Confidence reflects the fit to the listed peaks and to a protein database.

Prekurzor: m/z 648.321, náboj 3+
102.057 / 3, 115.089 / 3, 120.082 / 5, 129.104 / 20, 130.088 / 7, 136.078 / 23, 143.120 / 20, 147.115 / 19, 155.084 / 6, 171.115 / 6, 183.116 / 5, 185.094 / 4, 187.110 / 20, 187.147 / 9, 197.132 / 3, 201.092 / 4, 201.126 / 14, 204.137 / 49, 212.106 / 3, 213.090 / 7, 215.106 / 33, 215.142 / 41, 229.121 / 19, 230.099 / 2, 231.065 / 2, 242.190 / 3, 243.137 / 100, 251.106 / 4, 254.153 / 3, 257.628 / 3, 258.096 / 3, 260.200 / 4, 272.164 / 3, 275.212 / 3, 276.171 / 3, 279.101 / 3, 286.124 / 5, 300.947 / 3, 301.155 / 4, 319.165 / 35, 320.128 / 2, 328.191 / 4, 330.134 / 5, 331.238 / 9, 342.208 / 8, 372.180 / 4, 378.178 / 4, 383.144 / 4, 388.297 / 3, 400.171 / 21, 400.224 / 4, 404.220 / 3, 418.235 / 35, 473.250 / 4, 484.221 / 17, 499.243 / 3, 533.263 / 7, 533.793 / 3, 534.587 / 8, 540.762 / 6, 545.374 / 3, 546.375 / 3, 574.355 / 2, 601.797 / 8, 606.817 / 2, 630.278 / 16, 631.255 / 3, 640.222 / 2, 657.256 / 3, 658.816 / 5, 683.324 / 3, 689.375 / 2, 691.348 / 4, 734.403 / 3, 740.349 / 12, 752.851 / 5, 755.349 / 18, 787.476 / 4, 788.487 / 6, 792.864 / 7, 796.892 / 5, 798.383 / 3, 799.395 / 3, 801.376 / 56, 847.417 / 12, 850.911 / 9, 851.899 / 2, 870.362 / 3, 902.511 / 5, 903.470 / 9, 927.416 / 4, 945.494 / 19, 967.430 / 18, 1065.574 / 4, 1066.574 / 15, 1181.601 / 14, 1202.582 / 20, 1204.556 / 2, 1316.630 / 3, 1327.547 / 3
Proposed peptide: LEVPGMNPC[Carbamidomethyl]PNC[Carbamidomethyl]GELKK (very high)
Formula: C81H135N23O26S3; Calculated monoisotopic mass: 1941.9111 Da; Matched intensity: 39%; Precursor neutral mass: 1941.941 Da; Stretches of unproven order: L1-E2, G5-M6, P8-C9, P10-N11, C12-E14
Ion assignments: 102.057 immonium E, 129.104 y(1)-H2O, 130.088 y(1)-NH3, 147.115 y(1), 215.142 a(2), 243.137 b(2), 254.153 int VPG, 275.212 y(2), 286.124 int PGM, 342.208 b(3), 388.297 y(3), 400.171 int PGMN, 473.250 y(8)++, 534.587 y(14)+++, 601.797 y(10)++, 657.256 int PGMNPC[Carbamidomethyl], 658.816 y(11)++, 734.403 y(6), 752.851 y(13)++, 792.864 y(14)-NH3++, 801.376 y(14)++, 850.911 y(15)++, 945.494 y(8), 1202.582 y(10), 1316.630 y(11)

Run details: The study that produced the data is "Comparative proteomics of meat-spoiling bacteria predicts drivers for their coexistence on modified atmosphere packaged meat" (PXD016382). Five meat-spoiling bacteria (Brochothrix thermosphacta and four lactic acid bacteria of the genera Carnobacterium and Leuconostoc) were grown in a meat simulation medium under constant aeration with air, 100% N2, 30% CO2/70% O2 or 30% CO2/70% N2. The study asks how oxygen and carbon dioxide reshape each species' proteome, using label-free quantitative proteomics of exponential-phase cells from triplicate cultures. Conditions of this sample: material: bacterial cells; medium: meat simulation medium; time: exponential growth phase. The protein sample was treated with trypsin for digestion. Spectra were recorded on Q Exactive HF-X using HCD fragmentation.